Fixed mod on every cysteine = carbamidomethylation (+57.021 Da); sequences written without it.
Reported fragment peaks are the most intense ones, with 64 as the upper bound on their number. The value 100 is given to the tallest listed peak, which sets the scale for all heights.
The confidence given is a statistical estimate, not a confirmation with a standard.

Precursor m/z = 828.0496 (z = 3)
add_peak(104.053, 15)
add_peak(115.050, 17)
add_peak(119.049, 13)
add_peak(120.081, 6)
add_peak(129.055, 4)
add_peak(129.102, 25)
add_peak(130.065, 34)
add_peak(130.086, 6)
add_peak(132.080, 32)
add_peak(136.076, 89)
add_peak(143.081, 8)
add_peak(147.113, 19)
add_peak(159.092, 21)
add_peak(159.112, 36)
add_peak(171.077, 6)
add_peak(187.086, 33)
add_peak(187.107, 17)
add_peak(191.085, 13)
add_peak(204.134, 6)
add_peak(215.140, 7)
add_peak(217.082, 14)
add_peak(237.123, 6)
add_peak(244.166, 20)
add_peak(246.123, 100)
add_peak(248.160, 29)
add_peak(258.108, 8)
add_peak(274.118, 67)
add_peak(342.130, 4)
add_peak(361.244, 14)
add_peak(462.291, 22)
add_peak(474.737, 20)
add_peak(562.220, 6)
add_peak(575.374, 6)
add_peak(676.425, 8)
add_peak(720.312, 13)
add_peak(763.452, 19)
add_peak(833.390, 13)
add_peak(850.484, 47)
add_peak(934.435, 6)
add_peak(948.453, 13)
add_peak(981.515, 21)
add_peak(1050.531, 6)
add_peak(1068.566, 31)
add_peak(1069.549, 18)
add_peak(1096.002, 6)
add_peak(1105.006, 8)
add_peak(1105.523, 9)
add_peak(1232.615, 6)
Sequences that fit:
- SWTDQDSKDSTYSMSSTLTLTK: 0.99
PTMs: none | Molecular formula: C104H164N26O42S | Monoisotopic mass: 2481.1217 Da | Error: +2.1 ppm | Explained intensity: 61% | Measured neutral mass: 2481.127 Da | Specificity: one end was not made by the enzyme
Matched peaks: imm(M) = 104.053, y(1)-H2O = 129.102, y(1)-NH3 = 130.086, imm(Y) = 136.076, y(1) = 147.113, imm(W) = 159.092, int(TL) = 215.140, int(TD) = 217.082, a(2) = 246.123, y(2) = 248.160, b(2) = 274.118, y(3) = 361.244, y(4) = 462.291, y(5) = 575.374, y(6) = 676.425, y(7) = 763.452, y(8) = 850.484, y(9) = 981.515, y(10)-H2O = 1050.531, y(10) = 1068.566, y(20)-H2O(2+) = 1096.002, y(20)(2+) = 1105.006

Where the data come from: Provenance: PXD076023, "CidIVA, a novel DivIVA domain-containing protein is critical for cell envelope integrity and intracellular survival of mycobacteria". FLAG immunoprecipitation from cell lysates; reduction with TCEP, alkylation with iodoacetamide, trypsin digestion 16 h at 37 °C, C18 cleanup; LC-MS/MS on Orbitrap, Proteome Discoverer results. Sample conditions: organism: Mycobacterium smegmatis; material: cell lysate immunoprecipitate; treatment: anti-FLAG pull-down; time: 12 h growth. Enzymatic digestion was performed using trypsin. Measured on orbitrap (HCD).